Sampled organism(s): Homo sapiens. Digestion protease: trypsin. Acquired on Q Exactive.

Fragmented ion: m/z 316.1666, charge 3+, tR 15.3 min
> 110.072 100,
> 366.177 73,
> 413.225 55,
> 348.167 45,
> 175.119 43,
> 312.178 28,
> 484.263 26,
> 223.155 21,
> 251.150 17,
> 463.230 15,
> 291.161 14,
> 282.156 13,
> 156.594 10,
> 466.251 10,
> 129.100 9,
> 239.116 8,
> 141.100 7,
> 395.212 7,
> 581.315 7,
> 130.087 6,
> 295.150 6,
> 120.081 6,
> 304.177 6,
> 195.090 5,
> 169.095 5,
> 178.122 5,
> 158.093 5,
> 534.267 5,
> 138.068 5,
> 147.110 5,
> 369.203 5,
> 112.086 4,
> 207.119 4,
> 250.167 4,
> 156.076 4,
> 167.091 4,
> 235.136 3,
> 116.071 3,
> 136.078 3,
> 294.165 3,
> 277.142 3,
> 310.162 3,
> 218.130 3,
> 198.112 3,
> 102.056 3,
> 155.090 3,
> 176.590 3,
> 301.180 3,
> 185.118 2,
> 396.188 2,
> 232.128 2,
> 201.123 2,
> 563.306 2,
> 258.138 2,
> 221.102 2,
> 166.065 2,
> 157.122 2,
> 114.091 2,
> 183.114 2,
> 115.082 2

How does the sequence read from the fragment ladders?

Precursor m/z 316.1666 at 3+ works out to 945.478 Da neutral mass.

Start at 19.018 (water plus a proton) and follow the y series from the C-terminus:
y1 175.119: +156.101 = R
y2 312.178: +137.059 = H
y3 413.225: +101.047 = T
y4 484.263: +71.038 = A
y5 581.315: +97.052 = P
From the last y ion to the whole peptide (MH+): 365.17 = a stretch that the mass alone does not identify

b series read N-terminus first; origin at a proton (1.007):
b2 251.150: +250.143 = a gap that fits H + L/I (order open)
b3 366.177: +115.027 = D
b4 463.230: +97.053 = P
b5 534.267: +71.037 = A
Last b ion to MH+ minus water: 394.21 = a stretch that the mass alone does not identify

Reading, N- to C-terminus: [250.143]DPATHR (unresolved stretches are given as masses).

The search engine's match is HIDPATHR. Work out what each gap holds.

HI accounts for the 250.143 gap (calc. 250.143).
Peptide mass: 945.478 Da (calculated).

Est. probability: 0.99
Assignments:
immonium H 110.07
b(3) 366.18
y(3) 413.23
b(3)-H2O 348.17
y(1) 175.12
y(2) 312.18
y(4) 484.26
a(2) 223.16
b(2) 251.15
b(4) 463.23
y(5)++ 291.16
y(5)-H2O++ 282.16
y(2)++ 156.59
y(4)-H2O 466.25
int. TH 239.12
y(3)-H2O 395.21
y(5) 581.32
y(2)-NH3 295.15
int. PA 169.10
y(1)-NH3 158.09
b(5) 534.27
immonium R-NH3 112.09
y(3)++ 207.12
y(2)-H2O 294.17
parent-H2O+++ 310.16
y(3)-H2O++ 198.11
y(5)-H2O 563.31
int. TH-H2O 221.10